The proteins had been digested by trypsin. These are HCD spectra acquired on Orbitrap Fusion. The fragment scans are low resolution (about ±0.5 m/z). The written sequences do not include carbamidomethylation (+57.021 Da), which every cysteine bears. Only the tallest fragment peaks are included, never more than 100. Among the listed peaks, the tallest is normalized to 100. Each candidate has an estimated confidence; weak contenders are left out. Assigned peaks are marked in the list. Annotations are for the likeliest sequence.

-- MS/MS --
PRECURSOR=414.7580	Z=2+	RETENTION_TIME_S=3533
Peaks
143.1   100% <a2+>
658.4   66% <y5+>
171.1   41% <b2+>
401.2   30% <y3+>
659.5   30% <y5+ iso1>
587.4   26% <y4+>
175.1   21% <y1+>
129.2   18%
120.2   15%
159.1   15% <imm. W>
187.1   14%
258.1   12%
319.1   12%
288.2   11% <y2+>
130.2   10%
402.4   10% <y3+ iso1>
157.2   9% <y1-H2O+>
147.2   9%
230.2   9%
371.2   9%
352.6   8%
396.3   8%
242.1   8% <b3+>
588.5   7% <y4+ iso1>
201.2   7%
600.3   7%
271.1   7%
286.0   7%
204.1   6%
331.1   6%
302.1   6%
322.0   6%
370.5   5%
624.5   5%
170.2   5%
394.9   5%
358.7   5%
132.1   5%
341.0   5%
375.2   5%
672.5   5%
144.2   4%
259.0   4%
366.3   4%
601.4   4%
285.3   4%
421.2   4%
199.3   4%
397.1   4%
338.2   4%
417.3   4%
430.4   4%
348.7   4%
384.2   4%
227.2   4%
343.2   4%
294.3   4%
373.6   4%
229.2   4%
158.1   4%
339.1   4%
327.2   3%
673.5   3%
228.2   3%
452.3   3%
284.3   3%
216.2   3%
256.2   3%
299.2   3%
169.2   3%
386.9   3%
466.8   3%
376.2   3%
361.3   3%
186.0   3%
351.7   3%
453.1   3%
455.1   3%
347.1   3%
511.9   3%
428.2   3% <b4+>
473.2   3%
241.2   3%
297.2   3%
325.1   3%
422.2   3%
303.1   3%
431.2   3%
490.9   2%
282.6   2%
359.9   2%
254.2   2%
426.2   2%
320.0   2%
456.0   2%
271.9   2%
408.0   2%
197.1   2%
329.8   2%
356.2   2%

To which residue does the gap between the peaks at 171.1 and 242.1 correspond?
A gap of 71.0 fits alanine (A), residue mass 71.0.

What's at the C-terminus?
R, arginine.

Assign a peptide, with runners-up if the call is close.
* AVAWLIR (95%)

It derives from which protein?
Squalene--hopene cyclase (shc, A0A1S1NYH7), residues 547 to 553.

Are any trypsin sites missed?
Count: 0.

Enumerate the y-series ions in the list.
y1, y2, y3, y4 and y5.